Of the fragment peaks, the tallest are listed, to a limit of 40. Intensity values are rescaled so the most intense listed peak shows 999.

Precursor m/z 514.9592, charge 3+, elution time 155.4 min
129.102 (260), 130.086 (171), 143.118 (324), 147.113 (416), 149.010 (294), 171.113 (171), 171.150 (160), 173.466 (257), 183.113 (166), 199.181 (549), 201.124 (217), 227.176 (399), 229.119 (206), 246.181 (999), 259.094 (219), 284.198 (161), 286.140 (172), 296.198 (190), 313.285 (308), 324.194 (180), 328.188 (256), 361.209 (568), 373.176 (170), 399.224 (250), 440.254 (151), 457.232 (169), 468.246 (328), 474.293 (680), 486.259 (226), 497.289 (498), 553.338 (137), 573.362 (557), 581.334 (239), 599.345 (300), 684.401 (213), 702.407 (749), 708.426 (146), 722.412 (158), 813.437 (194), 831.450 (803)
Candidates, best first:
  ILGLDSLEEVLDVK (firm)
Modified residues: none
Calculated mass: 1541.8552 Da
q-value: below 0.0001
Protein: DEP domain-containing protein 1B (DEPDC1B, Q8WUY9)
Residues: 197-210
Measured neutral mass: 1541.856 Da
Order not shown by the fragments: L4-S6
Labelled peaks: 147.113 y1+; 246.181 y2+; 361.209 y3+; 474.293 y4+; 573.362 y5+; 702.407 y6+; 831.450 y7+; 227.176 b2+; 284.198 b3+; 599.345 b6+; 129.102 y1-H2O+; 130.086 y1-NH3+; 684.401 y6-H2O+; 813.437 y7-H2O+; 581.334 b6-H2O+; 199.181 a2+; 143.118 int(LG-CO); 171.113 int(LG); 183.113 int(SL-H2O); 201.124 int(SL); 229.119 int(LD); 259.094 int(EE); 286.140 int(GLD); 328.188 int(VLD); 399.224 int(LGLD); 457.232 int(EVLD)

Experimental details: Sample origin: Homo sapiens. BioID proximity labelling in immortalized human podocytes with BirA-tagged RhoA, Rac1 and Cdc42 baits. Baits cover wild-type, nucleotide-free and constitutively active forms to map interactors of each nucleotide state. Conditions of this sample: material: immortalized podocytes, streptavidin pulldown. Proteolytic enzyme: trypsin. The instrument was Orbitrap Fusion.